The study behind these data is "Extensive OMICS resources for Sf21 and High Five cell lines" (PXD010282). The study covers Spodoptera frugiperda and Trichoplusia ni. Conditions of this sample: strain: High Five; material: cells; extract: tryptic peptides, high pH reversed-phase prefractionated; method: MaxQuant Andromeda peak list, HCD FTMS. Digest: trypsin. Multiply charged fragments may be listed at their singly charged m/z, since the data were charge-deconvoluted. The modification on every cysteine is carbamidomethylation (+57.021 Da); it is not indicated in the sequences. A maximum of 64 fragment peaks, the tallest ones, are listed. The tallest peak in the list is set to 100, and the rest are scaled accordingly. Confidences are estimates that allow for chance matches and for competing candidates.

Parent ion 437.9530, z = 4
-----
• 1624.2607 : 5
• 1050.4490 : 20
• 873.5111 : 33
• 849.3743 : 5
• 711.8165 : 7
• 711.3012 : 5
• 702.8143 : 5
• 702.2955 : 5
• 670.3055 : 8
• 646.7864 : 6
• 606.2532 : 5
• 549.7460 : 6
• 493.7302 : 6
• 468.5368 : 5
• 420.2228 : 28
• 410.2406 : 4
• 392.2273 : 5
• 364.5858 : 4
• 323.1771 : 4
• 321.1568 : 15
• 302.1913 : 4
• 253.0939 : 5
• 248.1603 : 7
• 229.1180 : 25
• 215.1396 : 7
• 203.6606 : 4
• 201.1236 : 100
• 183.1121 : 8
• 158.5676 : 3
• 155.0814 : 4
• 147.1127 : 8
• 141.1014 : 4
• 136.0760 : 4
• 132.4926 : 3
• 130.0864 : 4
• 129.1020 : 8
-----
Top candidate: DLVELEHDM[+15.9949]HEHTK
Reliability: 99%
Molecular formula: C73H113N21O27S; Bonds covered: 7 of 13; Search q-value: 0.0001; Taxon: Trichoplusia ni; Measured neutral mass: 1747.783 Da; Residues whose order the peaks leave open: D1-L2, L5-E6, H7-M9, H10-H12
Interpreted peaks:
129.1020 → y1-18
130.0864 → y1-17
147.1127 → y1
201.1236 → a2
229.1180 → b2
248.1603 → y2
253.0939 → int(HD)
549.7460 → b9(2+)
646.7864 → y10(2+)
702.2955 → y11-18(2+)
711.3012 → y11(2+)
1050.4490 → y8